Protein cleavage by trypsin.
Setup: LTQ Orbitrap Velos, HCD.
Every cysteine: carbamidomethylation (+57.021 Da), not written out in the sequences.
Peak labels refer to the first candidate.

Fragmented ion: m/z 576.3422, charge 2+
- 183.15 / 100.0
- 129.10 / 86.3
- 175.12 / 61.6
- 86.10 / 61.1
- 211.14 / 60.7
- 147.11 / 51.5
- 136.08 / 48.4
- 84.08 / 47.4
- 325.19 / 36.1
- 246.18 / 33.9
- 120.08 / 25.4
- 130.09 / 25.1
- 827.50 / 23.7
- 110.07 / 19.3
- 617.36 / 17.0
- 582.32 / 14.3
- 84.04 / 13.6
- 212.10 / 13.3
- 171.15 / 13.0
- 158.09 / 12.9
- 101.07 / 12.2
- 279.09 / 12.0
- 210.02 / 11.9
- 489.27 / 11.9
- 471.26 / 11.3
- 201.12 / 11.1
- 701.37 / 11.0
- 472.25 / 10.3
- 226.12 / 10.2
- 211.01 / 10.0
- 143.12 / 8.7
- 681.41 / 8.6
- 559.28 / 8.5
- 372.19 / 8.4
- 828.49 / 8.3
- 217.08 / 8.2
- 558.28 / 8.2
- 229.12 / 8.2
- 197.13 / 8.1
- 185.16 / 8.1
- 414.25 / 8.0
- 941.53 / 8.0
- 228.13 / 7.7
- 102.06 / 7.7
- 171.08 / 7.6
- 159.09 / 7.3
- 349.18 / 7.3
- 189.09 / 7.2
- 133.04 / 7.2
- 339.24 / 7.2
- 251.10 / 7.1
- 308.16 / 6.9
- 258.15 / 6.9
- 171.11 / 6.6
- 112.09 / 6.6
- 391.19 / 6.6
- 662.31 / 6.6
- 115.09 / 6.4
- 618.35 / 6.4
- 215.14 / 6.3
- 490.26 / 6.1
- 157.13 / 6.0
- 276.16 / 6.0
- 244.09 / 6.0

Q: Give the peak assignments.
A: 183.15 a2, 129.10 y1-18, 86.10 imm. L/I, 211.14 b2, 147.11 y1, 84.08 imm. K-17, 325.19 b3, 246.18 y2, 130.09 y1-17, 827.50 y7, 617.36 y5, 84.04 imm. Q-17, 212.10 NP internal, 101.07 imm. Q, 489.27 y4, 471.26 y8^2, 472.25 y4-17, 372.19 KQD internal, 414.25 y7^2, 941.53 y8, 228.13 LN internal, 339.24 PIK internal, 308.16 b3-17, 244.09 QD internal

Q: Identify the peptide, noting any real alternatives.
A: PLNPIKQDVK (98%)

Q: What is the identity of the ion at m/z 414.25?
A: Identity of m/z 414.25: y7^2 - the last 7 residues (PIKQDVK), charge 2+.

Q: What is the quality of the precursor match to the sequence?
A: Expected m/z 576.3428; deviation -1.0 ppm.

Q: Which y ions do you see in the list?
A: y1, y2, y4, y5, y7 and y8.